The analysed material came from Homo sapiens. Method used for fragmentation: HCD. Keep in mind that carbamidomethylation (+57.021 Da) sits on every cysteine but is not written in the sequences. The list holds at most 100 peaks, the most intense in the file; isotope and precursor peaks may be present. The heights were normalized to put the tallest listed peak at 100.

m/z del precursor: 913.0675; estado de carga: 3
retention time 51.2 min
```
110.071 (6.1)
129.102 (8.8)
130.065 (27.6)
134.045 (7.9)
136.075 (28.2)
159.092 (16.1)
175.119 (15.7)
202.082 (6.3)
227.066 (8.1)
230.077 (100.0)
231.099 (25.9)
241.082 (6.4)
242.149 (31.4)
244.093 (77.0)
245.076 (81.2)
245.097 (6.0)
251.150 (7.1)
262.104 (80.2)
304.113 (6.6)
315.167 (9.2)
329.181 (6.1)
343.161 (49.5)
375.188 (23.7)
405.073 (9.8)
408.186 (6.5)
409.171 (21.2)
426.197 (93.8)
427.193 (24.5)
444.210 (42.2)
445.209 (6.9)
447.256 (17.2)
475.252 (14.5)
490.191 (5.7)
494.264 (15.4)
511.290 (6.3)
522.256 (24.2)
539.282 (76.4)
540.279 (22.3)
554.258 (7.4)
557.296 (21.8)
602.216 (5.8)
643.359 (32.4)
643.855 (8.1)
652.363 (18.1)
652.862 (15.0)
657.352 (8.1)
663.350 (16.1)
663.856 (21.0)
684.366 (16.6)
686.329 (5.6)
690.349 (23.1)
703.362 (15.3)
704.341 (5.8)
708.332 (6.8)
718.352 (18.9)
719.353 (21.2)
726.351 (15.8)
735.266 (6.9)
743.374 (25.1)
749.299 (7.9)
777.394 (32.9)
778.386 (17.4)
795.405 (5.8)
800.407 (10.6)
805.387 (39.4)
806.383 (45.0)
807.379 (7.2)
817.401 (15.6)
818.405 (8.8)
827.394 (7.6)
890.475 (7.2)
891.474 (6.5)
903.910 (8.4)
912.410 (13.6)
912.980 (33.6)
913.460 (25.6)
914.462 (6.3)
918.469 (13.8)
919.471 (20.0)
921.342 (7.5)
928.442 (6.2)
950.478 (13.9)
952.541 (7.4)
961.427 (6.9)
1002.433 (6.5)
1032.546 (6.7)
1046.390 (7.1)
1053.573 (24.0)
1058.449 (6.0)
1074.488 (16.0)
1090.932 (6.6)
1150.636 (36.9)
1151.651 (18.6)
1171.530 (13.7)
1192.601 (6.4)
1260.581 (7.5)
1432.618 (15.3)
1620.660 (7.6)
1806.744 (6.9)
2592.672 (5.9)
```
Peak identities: y1 +D (134.045); y2 +Q (262.104); y3 +L (375.188); y6 +KEA (703.362); y7 +N (817.401); y11 (1260.581); y13 +GD (1432.618); y16 +DMQ (1806.744); b2 +DN (230.077); b3 +L (343.161); b4 +T (444.210); b5 +L (557.296); b6 +W (743.374); y2-H2O (244.093); y2-NH3 (245.076); y6-NH3 (686.329); y8-NH3 (928.442); b4-H2O (426.197); b5-H2O (539.282); b6-NH3 (726.351); b7-NH3 (827.394); a2 (202.082); a3 (315.167); int. LQ (242.149); int. TSD (304.113); int. NLT (329.181); int. WTSD (490.191); Imm-W (159.092); y2-H2O isotope (245.097); b4 isotope (445.209); y7 isotope (818.405)
Possible identities:
1. DNLTLWTSDMQGDGEEQNKEALQD: 99%
PTMs: none
Molecular formula: C112H173N31O47S
Theoretical neutral mass: 2736.1821 Da
Precursor error: -0.5 ppm
Explained intensity: 46%
Cleavages seen: 13 of 23
Source protein: 14-3-3 protein epsilon (YWHAE, P62258)
Organism: Homo sapiens
Neutral mass: 2736.181 Da